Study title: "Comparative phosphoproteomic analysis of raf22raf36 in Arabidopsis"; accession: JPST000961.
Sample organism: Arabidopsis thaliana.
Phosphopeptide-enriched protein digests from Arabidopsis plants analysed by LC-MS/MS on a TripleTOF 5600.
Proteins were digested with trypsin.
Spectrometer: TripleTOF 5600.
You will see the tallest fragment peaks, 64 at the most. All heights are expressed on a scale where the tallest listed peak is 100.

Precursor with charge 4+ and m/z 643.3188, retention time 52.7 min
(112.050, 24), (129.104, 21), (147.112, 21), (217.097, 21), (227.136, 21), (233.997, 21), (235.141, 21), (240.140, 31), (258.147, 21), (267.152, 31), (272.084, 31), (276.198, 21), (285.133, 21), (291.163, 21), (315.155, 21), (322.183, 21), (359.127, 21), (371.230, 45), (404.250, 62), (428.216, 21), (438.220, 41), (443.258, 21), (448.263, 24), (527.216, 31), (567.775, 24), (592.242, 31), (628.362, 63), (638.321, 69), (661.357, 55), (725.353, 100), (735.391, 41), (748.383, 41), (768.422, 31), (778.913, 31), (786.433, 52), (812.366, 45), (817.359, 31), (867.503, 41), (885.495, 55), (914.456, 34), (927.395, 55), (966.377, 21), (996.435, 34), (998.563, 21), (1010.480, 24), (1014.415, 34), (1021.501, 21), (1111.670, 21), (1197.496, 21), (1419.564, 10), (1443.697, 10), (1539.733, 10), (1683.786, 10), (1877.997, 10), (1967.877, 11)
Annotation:
147.112: y1+
291.163: y3+
404.250: y4+
638.321: y6+
725.353: y7+
812.366: y8+
927.395: y9+
129.104: b2++
258.147: b4++
628.362: b5+
786.433: b7+
885.495: b8+
443.258: b8++
1111.670: b10+
371.230: b10+++
735.391: b14++
778.913: b15++
1010.480: b20++
748.383: y8-CH4SO+
996.435: y10-H2O+
1197.496: y13-H2O+
768.422: b7-H2O+
867.503: b8-H2O+
914.456: b18-H2O++
Sequence: KKEELGTVILDEGGSSDSSSM[Oxidation]IGSK (very strong)
Elemental formula: C105H180N28O44S
Precursor error: +1.2 ppm
Share of listed intensity explained: 57%
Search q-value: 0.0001
Measured neutral mass: 2569.246 Da